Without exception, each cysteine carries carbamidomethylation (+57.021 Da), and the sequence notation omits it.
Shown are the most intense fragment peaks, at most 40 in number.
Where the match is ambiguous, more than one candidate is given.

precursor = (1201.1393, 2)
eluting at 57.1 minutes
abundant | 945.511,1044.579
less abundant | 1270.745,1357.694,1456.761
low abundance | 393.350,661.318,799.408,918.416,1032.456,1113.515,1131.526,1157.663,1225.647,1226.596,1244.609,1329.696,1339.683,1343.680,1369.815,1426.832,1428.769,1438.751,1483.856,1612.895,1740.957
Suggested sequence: VFDGELQEGGVLIVPQNFAVAAK
Confidence in the match: 0.90
PTMs: none
Elemental formula: C110H173N27O33
Calculated mass: 2400.2689 Da
Mass error: -2.0 ppm
Matched intensity: 98%
Bond coverage: 9 of 22
Neutral mass: 2400.264 Da
Explained peaks:
ion	m/z
y9	945.511
y10	1044.579
y11	1157.663
y12	1270.745
y13	1369.815
y14	1426.832
y15	1483.856
y16	1612.895
y17	1740.957
b6	661.318
b8	918.416
b10	1032.456
b11	1131.526
b12	1244.609
b13	1357.694
b14	1456.761
b11-H2O	1113.515
b12-H2O	1226.596
b13-H2O	1339.683
b14-H2O	1438.751
a13	1329.696
a14	1428.769

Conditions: Enzyme: trypsin. The mass spectrometer used was LTQ Orbitrap, with CID as the fragmentation method.